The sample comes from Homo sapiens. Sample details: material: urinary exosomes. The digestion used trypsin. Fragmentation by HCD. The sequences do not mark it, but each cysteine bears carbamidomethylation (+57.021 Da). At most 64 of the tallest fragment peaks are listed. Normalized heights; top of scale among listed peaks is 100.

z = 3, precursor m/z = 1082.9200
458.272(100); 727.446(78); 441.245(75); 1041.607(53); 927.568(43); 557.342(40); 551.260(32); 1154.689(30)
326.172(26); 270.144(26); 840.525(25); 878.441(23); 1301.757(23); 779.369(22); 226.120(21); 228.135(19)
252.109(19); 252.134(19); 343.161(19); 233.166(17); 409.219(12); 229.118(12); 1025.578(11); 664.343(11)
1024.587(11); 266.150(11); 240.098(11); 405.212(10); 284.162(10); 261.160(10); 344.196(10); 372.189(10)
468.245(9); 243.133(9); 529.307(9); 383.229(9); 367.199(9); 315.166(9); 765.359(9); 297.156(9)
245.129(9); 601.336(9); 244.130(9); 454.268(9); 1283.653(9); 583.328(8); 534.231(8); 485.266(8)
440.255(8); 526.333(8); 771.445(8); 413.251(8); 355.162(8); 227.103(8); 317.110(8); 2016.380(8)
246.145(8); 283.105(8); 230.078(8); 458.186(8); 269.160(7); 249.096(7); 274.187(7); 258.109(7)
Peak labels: 274.187 (y_2 +VR), 458.272 (y_4 +PS), 557.342 (y_5 +V), 727.446 (y_7 +GI), 840.525 (y_8 +I), 927.568 (y_9 +S), 1041.607 (y_10 +N), 1154.689 (y_11 +I), 1301.757 (y_12 +F), 326.172 (b_3 +PID), 454.268 (b_4 +K), 601.336 (b_5 +F), 771.445 (b_7 +GL), 344.196 (y_3-NH3), 441.245 (y_4-NH3), 1024.587 (y_10-NH3), 583.328 (b_5-H2O), 228.135 (int LN), 229.118 (int ID), 230.078 (int DN), 233.166 (int LF-CO), 244.130 (int DK), 261.160 (int LF), 266.150 (int VPS-H2O), 284.162 (int VPS), 297.156 (int NTV-H2O), 315.166 (int NTV), 317.110 (int DNS), 372.189 (int NSIG), 383.229 (int VPSV)
Proposed sequence: PIDKFGLNTVLTTDNSDLFINSIGIVPSVR as its M+1 isotope
Confidence in the match: likely, 80%
Close rivals: PIDKFGLNTVLTTDN(deam)SDLFINSIGIVPSVR, long shot, 5%; something else, long shot, 15%
Protein: Prenylcysteine oxidase 1 (PCYOX1, Q9UHG3)
Protein positions: 361-390
Measured neutral mass: 3245.738 Da (M+1 peak)